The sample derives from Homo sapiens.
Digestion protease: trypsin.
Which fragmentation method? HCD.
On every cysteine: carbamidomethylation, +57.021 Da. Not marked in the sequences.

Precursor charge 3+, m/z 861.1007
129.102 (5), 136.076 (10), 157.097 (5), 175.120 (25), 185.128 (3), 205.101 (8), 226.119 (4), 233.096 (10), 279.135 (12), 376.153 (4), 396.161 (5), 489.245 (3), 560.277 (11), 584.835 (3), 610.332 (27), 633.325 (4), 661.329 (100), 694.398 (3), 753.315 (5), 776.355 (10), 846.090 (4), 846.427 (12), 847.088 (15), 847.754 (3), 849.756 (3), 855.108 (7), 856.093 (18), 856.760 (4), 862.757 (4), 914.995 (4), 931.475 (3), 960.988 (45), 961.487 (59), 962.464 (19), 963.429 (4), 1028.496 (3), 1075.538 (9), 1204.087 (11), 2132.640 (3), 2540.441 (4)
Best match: TMYLEDRTVRLQLWDTAGQER
Conf.: 0.99
Modifications: none; Formula: C111H177N33O36S; Theoretical neutral mass: 2580.2755 Da; Precursor mass error: +1.9 ppm; Explained intensity: 63%; Cleavages seen: 9 of 20; Neutral mass: 2580.280 Da
Assignments: 175.120 (y1); 489.245 (y4); 560.277 (y5); 661.329 (y6); 776.355 (y7); 914.995 (y15++); 233.096 (b2); 396.161 (b3); 753.315 (b6); 633.325 (b10++); 960.988 (b15++); 1204.087 (b20++); 205.101 (a2); 136.076 (imm(Y)); 961.487 (b15++ M+1)